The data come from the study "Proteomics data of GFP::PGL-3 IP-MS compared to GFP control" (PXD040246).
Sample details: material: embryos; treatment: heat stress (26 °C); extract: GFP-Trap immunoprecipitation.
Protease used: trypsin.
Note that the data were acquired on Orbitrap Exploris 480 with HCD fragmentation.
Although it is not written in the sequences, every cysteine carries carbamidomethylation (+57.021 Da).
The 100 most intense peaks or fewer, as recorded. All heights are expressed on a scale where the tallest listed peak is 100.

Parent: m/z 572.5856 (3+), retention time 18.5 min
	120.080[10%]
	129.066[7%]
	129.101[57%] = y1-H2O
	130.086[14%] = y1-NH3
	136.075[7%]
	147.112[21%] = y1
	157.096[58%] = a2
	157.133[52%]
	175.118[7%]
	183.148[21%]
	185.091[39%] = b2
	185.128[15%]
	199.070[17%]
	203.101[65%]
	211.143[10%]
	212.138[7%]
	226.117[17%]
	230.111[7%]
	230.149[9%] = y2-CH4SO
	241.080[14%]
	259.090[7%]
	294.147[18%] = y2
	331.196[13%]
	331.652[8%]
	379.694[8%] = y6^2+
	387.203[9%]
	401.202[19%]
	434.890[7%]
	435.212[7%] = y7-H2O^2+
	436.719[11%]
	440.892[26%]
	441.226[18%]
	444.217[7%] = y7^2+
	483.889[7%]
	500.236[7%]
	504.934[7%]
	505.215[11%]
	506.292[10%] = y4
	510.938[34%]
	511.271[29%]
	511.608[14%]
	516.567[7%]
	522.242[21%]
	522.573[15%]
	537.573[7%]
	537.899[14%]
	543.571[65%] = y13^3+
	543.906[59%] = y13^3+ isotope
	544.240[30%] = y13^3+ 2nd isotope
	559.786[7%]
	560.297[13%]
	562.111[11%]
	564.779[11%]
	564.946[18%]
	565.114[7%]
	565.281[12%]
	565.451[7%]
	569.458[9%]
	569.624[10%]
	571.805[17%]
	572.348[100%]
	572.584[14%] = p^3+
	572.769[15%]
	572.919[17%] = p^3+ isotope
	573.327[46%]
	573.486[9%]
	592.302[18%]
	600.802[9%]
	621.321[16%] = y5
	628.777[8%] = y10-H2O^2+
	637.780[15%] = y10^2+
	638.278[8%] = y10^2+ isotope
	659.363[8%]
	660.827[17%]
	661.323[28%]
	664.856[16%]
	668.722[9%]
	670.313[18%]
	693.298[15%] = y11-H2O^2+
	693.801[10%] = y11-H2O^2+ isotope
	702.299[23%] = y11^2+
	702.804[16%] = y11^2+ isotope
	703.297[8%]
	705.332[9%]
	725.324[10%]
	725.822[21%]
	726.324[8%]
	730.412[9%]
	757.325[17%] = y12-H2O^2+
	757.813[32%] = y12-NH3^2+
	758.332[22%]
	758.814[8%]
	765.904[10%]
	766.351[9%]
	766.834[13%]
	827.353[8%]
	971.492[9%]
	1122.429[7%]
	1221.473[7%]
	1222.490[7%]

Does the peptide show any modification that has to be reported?
Yes, it has oxidation on M13.

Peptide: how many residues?
It has 14 residues.

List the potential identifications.
SPQEEEEEHDLVM(+15.99)K
Confidence in the match: near certain
Could also be: none close